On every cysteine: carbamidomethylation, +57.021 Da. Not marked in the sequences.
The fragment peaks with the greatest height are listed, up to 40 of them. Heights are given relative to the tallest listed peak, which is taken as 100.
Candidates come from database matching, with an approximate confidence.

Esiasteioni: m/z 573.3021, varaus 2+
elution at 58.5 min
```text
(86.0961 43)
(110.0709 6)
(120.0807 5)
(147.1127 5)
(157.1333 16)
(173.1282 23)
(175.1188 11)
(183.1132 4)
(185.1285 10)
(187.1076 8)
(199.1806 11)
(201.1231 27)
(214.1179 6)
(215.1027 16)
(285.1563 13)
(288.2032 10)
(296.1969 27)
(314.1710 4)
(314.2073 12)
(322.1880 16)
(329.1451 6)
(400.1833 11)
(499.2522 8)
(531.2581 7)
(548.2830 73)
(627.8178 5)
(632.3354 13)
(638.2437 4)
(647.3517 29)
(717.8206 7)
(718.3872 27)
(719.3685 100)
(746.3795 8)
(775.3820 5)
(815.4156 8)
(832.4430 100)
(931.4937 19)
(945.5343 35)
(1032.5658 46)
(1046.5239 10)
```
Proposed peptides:
1) VDVNAVPEFR (prob. 99%)
Calculated mass: 1144.5877 Da
Precursor mass error: +1.7 ppm
Bond coverage: 8 of 9
Source protein: non-specific serine/threonine protein kinase (ROP33, S8GP43)
Residues: 421-430
Protein's organism: Toxoplasma gondii
Observed mass: 1144.590 Da
Assignments:
548.2830: y4
647.3517: y5
718.3872: y6
931.4937: y8
215.1027: b2
322.1880: y2
285.1563: internal-VNA
400.1833: internal-DVNA
175.1188: y1
1046.5239: y9
499.2522: b5
187.1076: a2
531.2581: y4-NH3
329.1451: internal-DVN
214.1179: internal-VN
120.0807: imm F
314.1710: b3

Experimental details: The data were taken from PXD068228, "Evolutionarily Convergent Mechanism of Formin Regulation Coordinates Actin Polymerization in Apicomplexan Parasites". Biological source: Toxoplasma gondii ME49. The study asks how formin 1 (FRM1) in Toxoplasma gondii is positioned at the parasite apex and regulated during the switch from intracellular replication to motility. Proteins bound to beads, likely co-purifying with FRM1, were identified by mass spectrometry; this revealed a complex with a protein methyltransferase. The sample: strain: ME49; extract: in-gel tryptic digest. Enzyme: trypsin. Instrument used: Orbitrap Eclipse.